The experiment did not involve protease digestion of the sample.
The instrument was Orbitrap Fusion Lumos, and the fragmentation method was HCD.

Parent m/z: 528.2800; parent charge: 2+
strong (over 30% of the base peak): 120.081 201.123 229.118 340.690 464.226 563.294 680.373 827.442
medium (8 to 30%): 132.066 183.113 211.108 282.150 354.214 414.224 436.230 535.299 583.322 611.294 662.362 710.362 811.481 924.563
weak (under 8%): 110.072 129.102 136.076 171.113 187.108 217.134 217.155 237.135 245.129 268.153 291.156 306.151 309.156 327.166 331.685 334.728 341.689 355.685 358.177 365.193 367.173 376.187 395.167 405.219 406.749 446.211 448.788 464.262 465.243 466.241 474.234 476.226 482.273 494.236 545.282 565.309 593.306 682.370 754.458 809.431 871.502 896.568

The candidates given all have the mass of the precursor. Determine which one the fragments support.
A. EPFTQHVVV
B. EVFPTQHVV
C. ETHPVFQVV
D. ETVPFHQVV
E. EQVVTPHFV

B. For the b and y ions, the match counts are 1 for A, 10 for B, 1 for C, 2 for D and 0 for E.

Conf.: secure, 99%
Assignments:
680.37: y6+
201.12: a2+
120.08: immonium F
340.69: y6++
229.12: b2+
563.29: internal PTQHV
827.44: y7+
464.23: internal PTQH
414.22: y7++
354.21: y3+
583.32: y5+
211.11: b2-H2O+
662.36: y6-H2O+
466.24: internal TQHV
482.27: y4+
237.14: internal HV
327.17: internal PTQ
217.16: y2+
367.17: internal TQH
309.16: internal PTQ-H2O
217.13: internal FP-CO
405.22: y7-H2O++
565.31: y5-H2O+
331.69: y6-H2O++
358.18: b3-H2O+
809.43: y7-H2O+
464.26: y4-H2O+
465.24: y4-NH3+
245.13: internal FP
365.19: internal QHV
110.07: immonium H
376.19: b3+
474.23: internal FPTQ